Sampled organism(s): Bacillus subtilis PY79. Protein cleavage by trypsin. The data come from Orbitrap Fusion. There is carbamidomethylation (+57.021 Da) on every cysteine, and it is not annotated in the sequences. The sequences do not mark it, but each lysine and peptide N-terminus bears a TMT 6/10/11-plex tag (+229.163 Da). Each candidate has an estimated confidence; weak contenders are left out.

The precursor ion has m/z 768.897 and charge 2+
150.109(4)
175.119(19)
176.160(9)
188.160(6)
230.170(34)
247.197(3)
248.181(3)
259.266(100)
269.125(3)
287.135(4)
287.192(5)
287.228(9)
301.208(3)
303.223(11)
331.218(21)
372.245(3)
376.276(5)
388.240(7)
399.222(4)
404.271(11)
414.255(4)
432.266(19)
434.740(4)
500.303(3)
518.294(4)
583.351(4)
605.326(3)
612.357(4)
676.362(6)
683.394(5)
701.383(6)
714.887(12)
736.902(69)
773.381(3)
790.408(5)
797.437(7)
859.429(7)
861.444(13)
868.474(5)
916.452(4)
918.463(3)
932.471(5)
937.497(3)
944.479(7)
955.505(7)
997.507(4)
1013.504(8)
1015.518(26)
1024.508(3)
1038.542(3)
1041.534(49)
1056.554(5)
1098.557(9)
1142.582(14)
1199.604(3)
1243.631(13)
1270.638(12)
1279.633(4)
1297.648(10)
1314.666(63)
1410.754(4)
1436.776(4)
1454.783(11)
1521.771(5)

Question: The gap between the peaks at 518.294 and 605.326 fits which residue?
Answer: The gap equals 87.032 and corresponds to serine (S), which has a residue mass of 87.032.

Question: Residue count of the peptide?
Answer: Residue count: 12.

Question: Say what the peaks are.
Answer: y1+ (175.119), cleaved tag (230.170), y2-NH3+ (287.135), a1+ (303.223), b1+ (331.218), a2+ (404.271), b2-H2O+ (414.255), b2+ (432.266), y4+ (518.294), y5+ (605.326), b4-CH4SO+ (612.357), b4+ (676.362), b5-CH4SO+ (683.394), parent-CH4SO++ (736.902), y7-NH3+ (773.381), y7+ (790.408), b6-CH4SO+ (797.437), b6+ (861.444), b7-CH4SO+ (868.474), b7+ (932.471), y9-CH4SO+ (944.479), b8-CH4SO+ (955.505), y10-CH4SO+ (1041.534), b9-CH4SO+ (1056.554), y11-CH4SO+ (1142.582)

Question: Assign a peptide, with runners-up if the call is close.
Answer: TTPM(+15.99)ANASTIER (high)

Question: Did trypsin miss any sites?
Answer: The peptide contains none.

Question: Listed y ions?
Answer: y1, y4, y5 and y7.

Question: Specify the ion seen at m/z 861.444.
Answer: The peak at m/z 861.444 is the ion b6+, which here means the first 6 residues (TTPMAN), charge 1+.